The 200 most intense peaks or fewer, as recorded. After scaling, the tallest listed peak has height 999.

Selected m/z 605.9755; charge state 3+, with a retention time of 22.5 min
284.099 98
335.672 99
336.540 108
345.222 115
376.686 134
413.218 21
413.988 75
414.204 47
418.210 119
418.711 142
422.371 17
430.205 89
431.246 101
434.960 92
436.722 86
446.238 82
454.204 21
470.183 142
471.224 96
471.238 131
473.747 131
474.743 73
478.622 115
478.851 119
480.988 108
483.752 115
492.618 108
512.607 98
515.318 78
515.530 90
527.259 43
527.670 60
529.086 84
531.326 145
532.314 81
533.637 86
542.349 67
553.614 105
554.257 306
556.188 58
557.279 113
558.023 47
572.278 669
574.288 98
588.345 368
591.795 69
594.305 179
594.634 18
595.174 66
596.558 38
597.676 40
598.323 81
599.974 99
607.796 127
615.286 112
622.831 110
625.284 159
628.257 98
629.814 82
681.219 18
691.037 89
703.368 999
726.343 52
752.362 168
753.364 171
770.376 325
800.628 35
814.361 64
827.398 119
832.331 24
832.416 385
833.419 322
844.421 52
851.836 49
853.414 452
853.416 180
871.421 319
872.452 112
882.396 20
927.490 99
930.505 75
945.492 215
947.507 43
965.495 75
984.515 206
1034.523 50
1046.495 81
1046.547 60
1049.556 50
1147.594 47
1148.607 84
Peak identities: 345.222 [y3], 531.326 [y5], 588.345 [y6], 703.368 [y7], 832.416 [y8], 945.492 [y9], 1046.547 [y10], 1147.594 [y11], 622.831 [y12^2], 471.238 [b5], 572.278 [b6], 770.376 [b8], 871.421 [b9], 984.515 [b10], 557.279 [b11^2], 927.490 [y9-18], 454.204 [b5-17], 554.257 [b6-18], 752.362 [b8-18], 753.364 [b8-17], 376.686 [b8-18^2], 853.416 [b9-18], 483.752 [b10-18^2], 599.974 [precursor-18^3], 833.419 [y8 13C]
What it could be:
1. RGAADTPTTLEDGSVAVR (confidence 99%)
Elemental formula: C74H126N24O29
Calculated monoisotopic mass: 1814.9123 Da
Precursor error: -4.2 ppm
Cleavages seen: 10 of 17
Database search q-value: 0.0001
From protein: Iron-regulated outer membrane virulence protein (CCNA_01196, A0A0H3C8V7)
Precursor neutral mass: 1814.905 Da

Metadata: The sample originates from Caulobacter vibrioides NA1000. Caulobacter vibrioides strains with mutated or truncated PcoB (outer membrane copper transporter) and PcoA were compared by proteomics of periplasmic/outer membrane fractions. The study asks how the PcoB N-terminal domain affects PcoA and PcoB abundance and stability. Recorded for this sample: strain: NA1000; medium: PYE. Protease used: trypsin. Instrument | timsTOF Pro.